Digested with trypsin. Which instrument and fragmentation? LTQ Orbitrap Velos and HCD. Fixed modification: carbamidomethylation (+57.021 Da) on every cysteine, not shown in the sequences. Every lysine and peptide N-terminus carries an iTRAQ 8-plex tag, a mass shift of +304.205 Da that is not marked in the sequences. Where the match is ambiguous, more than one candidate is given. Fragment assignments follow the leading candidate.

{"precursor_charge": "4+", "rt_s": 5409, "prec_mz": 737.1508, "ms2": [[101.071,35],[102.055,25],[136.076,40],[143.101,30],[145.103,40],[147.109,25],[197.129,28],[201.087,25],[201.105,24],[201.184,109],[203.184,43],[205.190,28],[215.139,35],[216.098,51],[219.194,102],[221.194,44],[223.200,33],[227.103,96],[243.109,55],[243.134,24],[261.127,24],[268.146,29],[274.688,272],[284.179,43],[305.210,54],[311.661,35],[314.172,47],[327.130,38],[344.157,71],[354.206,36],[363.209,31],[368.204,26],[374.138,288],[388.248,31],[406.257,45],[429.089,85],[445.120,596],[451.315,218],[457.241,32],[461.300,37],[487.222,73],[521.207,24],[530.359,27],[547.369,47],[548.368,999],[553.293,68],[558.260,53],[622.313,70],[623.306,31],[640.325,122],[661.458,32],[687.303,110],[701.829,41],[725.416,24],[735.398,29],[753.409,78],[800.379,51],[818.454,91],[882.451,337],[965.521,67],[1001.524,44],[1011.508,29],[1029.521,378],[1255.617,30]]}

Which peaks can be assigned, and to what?
548.37 (y2) | 1029.52 (b6) | 882.45 (b5) | 374.14 (int. PEM[Oxidation]) | 274.69 (y2^2) | 451.32 (y1) | 640.33 (b3) | 687.30 (int. PEM[Oxidation]LAE) | 227.10 (int. PE) | 818.45 (b5-64) | 753.41 (b4) | 487.22 (int. PEM[Oxidation]L) | 344.16 (int. TNQ) | 622.31 (b3-18) | 553.29 (b2) | 965.52 (b6-64) | 243.11 (int. NQ) | 305.21 (cleaved tag) | 558.26 (int. PEM[Oxidation]LA) | 216.10 (int. TN) | 314.17 (int. LAE) | 406.26 (b1) | 1001.52 (a6) | 215.14 (int. IT) | 101.07 (Imm-Q) | 457.24 (int. ITNQ) | 661.46 (y3) | 623.31 (b3-18 iso1) | 1255.62 (b8) | 1011.51 (b6-18) | 735.40 (b4-18) | 197.13 (int. IT-18) | 530.36 (y2-18) | 201.09 (int. AE) | 102.06 (Imm-E) | 725.42 (a4) | 261.13 (int. M[Oxidation]L) | 243.13 (int. IE) | 521.21 (int. FPEM[Oxidation])

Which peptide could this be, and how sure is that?
TM[Oxidation]SIEFPEM[Oxidation]LAEIITNQIPK (high, 99%)

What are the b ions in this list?
b1, b2, b3, b4, b5, b6 and b8.

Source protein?
Glucocorticoid receptor (Nr3c1, P06536, Rattus norvegicus), residues 762 to 781.